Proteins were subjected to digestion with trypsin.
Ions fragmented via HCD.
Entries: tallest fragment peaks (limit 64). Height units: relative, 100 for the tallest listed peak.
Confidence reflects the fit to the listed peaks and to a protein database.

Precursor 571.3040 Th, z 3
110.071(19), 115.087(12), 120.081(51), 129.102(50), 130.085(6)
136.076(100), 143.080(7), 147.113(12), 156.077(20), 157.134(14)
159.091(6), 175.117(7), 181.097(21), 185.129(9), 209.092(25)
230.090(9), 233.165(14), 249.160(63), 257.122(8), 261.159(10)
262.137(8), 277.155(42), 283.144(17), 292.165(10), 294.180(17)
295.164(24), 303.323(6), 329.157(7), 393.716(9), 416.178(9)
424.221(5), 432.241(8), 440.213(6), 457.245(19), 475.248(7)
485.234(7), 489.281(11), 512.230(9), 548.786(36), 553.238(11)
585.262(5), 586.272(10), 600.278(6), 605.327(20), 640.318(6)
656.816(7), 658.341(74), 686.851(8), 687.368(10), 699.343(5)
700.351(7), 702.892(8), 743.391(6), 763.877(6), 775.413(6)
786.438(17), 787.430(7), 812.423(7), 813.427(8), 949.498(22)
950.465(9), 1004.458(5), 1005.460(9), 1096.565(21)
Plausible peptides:
1) EPLYIFYKPEGLDK (confidence 99%)
Mods: none
Theoretical neutral mass: 1710.8869 Da
Precursor error: +1.9 ppm
Backbone bonds with an ion: 10 of 13
Precursor neutral mass: 1710.890 Da
Fragment matches:
136.076 → immonium Y
658.341 → y6
249.160 → internal LY-CO
120.081 → immonium F
129.102 → y1-H2O
277.155 → internal LY
548.786 → y9++
209.092 → b2-H2O
949.498 → y8
1096.565 → y9
605.327 → y10++
786.438 → y7
233.165 → internal IF-CO
147.113 → y1
292.165 → internal YK
261.159 → internal IF
512.230 → internal PEGLD
393.716 → y7++
262.137 → y2
686.851 → y11++
432.241 → y4
475.248 → y8++
485.234 → b4-H2O
130.085 → y1-NH3
640.318 → y6-H2O
743.391 → y12++
424.221 → internal YIF